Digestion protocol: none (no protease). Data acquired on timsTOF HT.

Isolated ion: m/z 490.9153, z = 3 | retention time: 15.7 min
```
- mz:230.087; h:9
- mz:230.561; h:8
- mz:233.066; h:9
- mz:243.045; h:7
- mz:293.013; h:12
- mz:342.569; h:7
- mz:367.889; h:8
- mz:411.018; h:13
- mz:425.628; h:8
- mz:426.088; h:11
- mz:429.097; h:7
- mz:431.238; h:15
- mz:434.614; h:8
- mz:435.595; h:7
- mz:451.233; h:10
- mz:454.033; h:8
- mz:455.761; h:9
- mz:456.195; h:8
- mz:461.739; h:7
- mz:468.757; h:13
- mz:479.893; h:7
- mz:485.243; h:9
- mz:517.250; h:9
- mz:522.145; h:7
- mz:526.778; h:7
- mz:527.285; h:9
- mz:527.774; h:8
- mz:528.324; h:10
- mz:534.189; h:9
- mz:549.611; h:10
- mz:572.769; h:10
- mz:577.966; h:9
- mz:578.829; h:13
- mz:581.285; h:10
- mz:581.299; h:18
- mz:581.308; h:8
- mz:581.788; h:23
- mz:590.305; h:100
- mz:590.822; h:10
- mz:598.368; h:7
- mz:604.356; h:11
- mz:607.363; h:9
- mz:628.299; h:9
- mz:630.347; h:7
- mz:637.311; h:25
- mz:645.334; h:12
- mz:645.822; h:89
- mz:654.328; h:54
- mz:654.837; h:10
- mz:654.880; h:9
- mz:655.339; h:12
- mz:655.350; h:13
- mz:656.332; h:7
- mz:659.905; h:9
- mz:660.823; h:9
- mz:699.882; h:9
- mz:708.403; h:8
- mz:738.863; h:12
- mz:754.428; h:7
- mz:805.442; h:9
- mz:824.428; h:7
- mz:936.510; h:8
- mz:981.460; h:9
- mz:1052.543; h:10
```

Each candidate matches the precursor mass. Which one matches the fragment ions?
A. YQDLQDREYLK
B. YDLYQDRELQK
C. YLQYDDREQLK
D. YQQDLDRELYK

D (YQQDLDRELYK).

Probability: 98%
Explained peaks:
y9 2+: 590.305
y10-NH3 2+: 645.822
y10 2+: 654.328
y9-NH3 2+: 581.788
y9-H2O 2+: 581.299
y7 2+: 468.757
y10-H2O 2+: 645.334
b9 2+: 581.285
b9-NH3 2+: 572.769
precursor-NH3 3+: 485.243
y5: 708.403
y7: 936.510